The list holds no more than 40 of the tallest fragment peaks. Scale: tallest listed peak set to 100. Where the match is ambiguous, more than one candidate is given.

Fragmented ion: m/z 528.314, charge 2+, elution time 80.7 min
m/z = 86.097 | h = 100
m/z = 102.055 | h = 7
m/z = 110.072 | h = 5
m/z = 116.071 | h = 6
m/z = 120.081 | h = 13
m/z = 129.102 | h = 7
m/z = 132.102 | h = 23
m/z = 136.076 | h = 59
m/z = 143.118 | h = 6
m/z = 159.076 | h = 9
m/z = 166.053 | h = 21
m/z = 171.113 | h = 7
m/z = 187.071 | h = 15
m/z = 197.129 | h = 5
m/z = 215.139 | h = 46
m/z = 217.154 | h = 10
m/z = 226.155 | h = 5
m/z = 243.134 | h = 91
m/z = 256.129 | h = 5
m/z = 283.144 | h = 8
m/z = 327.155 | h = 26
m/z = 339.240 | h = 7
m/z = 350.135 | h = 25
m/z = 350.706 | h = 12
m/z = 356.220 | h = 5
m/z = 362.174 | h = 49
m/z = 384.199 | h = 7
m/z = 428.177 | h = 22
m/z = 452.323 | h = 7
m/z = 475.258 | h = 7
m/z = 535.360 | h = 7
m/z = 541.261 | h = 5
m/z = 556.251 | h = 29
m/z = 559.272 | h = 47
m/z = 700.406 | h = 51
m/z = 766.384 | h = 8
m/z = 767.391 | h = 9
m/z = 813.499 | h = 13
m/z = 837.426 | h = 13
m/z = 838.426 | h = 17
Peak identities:
  166.053 y1
  362.174 y3
  475.258 y4
  700.406 y6
  350.706 y6(2+)
  243.134 b2
  356.220 b3
  215.139 a2
  197.129 int. PV
  226.155 int. PK
  339.240 int. LPK
  452.323 int. LPKI
  535.360 int. PKIPV
  86.097 imm(L/I)
  102.055 imm(E)
Proposed peptides:
#1 LELPKIPVM[+15.9949] (99%)
PTMs: oxidation on M9; Bond coverage: 5 of 8; Protein match: A-kinase anchor protein 11 (AKAP11, Q9UKA4); Organism: Homo sapiens; Precursor neutral mass: 1054.613 Da; Order taken from the database: L1-E2, P4-K5, P7-V8

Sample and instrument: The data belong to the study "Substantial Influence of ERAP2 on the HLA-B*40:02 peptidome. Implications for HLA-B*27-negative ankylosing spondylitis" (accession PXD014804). Sample: Homo sapiens. Sample details: strain: HMy2.C1R transfected with HLA-B*40:02; material: B lymphoblastoid cells; extract: HLA class I-bound peptides (W6/32 immunoaffinity, acid elution). Data were acquired on peptides that had not been treated with a protease. How were the spectra acquired? On Q Exactive, using HCD.